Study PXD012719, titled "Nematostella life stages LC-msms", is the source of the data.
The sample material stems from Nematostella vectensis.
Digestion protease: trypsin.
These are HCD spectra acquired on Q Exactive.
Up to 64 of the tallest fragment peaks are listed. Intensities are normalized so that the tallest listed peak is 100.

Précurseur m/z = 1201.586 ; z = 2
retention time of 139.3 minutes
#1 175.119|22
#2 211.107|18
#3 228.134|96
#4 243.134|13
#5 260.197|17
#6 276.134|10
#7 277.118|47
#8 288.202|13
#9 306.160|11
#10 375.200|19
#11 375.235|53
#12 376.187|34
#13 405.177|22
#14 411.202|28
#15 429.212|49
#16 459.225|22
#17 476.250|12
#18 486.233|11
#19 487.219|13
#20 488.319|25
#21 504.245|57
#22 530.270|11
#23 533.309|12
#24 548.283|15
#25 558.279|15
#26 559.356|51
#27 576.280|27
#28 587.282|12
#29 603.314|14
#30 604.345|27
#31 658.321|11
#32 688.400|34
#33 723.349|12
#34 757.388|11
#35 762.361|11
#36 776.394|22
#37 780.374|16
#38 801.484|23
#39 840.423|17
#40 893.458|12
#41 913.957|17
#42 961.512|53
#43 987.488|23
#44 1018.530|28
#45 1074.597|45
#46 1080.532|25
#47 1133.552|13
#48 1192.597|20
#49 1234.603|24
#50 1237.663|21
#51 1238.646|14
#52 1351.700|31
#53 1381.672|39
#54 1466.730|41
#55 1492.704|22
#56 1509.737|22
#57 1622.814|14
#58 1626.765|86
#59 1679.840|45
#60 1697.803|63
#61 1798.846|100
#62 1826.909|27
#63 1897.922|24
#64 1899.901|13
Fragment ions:
| m/z | ion |
|---|---|
| 260.197 | y2 |
| 533.309 | y4 |
| 604.345 | y5 |
| 776.394 | y7 |
| 1018.530 | y9 |
| 1133.552 | y10 |
| 1234.603 | y11 |
| 1381.672 | y12 |
| 1509.737 | y13 |
| 1622.814 | y14 |
| 1679.840 | y15 |
| 840.423 | y15²⁺ |
| 1826.909 | y16 |
| 913.957 | y16²⁺ |
| 987.488 | y17²⁺ |
| 1080.532 | y18²⁺ |
| 243.134 | b2 |
| 429.212 | b3 |
| 576.280 | b4 |
| 723.349 | b5 |
| 780.374 | b6 |
| 893.458 | b7 |
| 1798.846 | b15 |
| 1492.704 | y13-NH3 |
| 411.202 | b3-H2O |
| 762.361 | b6-H2O |
| 548.283 | a4 |
| 1192.597 | precursor-H2O²⁺ |
| 276.134 | internal-QF |
Matches:
1) EIWFFGLQFTDNKGDASWLK (probable)
Mods: none
Elemental formula: C115H160N26O31
Theoretical neutral mass: 2401.1743 Da
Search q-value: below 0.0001
Protein's organism: Nematostella vectensis
Likely co-fragmented peptide: VQFEVTAC[Carbamidomethyl]DNYLC[Carbamidomethyl]LEALSLR, 2+, precursor 1201.08. Ions: y1 175.119, b2 228.134, y2 288.202, b3 375.200, y3 375.235, y4 488.319, b4 504.245, y5 559.356, b5 603.314, y6 688.400, y7 801.484, y8 961.512, y9 1074.597, y10 1237.663, y11 1351.700, y12 1466.730, y13 1626.765, y14 1697.803, y16 1897.922